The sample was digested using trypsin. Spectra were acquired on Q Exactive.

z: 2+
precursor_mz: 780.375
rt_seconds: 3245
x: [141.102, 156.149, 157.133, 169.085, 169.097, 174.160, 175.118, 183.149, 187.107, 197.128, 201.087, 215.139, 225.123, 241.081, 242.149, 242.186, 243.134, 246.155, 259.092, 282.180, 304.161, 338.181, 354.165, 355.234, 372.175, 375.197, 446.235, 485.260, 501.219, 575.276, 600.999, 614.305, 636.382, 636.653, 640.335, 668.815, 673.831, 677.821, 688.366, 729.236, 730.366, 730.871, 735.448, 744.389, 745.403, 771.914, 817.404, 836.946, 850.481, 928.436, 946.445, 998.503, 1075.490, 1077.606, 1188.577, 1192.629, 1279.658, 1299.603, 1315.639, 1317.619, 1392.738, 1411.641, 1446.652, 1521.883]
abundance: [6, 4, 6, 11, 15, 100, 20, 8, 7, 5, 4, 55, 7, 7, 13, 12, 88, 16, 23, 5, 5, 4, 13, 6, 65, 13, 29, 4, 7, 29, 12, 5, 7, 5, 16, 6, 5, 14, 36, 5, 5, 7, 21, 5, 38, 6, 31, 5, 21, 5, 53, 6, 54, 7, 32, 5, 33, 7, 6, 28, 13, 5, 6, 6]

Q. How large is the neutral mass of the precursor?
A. 1558.735 Da [(m/z − 1.00728) × 2].

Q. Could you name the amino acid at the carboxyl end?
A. A, alanine.

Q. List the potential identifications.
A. IEELEEEIEAERA
Confidence: 0.99
Other contenders: n/a

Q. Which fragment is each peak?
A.
246.155  y2
375.197  y3
446.235  y4
575.276  y5
688.366  y6
817.404  y7
946.445  y8
1075.490  y9
1188.577  y10
1317.619  y11
1446.652  y12
243.134  b2
372.175  b3
485.260  b4
614.305  b5
928.436  y8-H2O
1299.603  y11-H2O
225.123  b2-H2O
354.165  b3-H2O
215.139  a2
201.087  int(EA)
241.081  int(EE-H2O)
259.092  int(EE)
501.219  int(EELE)

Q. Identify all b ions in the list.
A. b2, b3, b4 and b5.

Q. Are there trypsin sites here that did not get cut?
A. Yes; the enzyme missed 1, after R12.